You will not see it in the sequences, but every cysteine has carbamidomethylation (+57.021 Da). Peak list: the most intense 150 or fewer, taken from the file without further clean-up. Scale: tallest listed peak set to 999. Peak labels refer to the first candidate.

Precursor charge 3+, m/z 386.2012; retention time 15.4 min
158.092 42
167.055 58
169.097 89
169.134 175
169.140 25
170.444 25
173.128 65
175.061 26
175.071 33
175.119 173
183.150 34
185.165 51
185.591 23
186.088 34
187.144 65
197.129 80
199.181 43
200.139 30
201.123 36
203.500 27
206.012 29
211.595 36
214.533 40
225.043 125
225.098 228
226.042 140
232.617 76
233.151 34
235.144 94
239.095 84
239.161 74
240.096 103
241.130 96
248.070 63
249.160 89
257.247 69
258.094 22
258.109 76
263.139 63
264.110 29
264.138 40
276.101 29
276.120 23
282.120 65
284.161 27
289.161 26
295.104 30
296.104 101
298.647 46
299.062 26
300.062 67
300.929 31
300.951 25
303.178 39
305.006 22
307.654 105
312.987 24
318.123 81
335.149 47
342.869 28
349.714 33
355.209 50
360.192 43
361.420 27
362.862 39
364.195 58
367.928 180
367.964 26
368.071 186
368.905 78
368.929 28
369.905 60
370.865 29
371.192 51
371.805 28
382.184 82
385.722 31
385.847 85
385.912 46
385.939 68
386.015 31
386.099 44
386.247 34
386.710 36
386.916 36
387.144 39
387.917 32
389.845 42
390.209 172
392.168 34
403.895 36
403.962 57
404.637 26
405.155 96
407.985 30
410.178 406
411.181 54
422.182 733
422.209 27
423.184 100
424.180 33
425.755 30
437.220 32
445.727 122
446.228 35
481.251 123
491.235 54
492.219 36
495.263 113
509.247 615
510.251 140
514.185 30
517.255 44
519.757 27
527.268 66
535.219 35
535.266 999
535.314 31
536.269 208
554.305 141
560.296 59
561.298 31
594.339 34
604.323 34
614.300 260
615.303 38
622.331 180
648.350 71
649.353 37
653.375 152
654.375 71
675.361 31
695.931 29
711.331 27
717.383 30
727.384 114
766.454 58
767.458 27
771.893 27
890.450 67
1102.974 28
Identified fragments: y1 +R = 175.12 | y2 +C = 335.15 | y3 +S = 422.18 | y3²⁺ = 211.60 | y4 +I = 535.27 | y5 +L = 648.35 | b2 +SH = 225.10 | b3 +G = 282.12 | b4 +Q = 410.18 | b5 +V = 509.25 | b6 +L = 622.33 | y1-NH3 = 158.09 | y2-NH3 = 318.12 | y3-NH3 = 405.16 | y4-H2O = 517.26 | b3-H2O = 264.11 | b4-H2O = 392.17 | b5-H2O = 491.24 | b5-NH3 = 492.22 | b6-H2O = 604.32 | a4 = 382.18 | a5 = 481.25 | a6 = 594.34 | internal GQ = 186.09 | internal SC = 248.07 | b4 isotope = 411.18 | y3 isotope = 423.18 | b5 isotope = 510.25 | y4 isotope = 536.27 | y5 isotope = 649.35
Possible identities: {"SHGQVLISCR": "near certain, 99%"}
Modifications: only the fixed ones
Calculated mass: 1155.5819 Da
Precursor mass error: -0.1 ppm
Bonds covered: 8 of 9
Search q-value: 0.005
Precursor neutral mass: 1155.582 Da
Order not fixed by the main ion series: S1-H2
Likely also present: ISSTIVAQHAK, 3+, precursor 385.56. Ions: b2 = 201.12 | y3 = 355.21 | y5 = 554.31 | y6 = 653.38 | y7 = 766.45

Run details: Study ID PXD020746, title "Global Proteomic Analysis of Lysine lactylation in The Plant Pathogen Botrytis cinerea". Proteome-wide survey of lysine lactylation in the necrotrophic plant pathogen Botrytis cinerea. Mycelial proteins from a pooled set of cultures were digested, lactylated peptides were enriched with a pan anti-lactyllysine antibody and identified by LC-MS/MS; there is no comparison between conditions. Experimental condition: organism: Botrytis cinerea; strain: B05.10; material: mycelium; genotype: wild type; medium: YEPD; extract: anti-lactyllysine enriched tryptic peptides. The proteins were cleaved with trypsin. Acquisition: HCD on Q Exactive HF.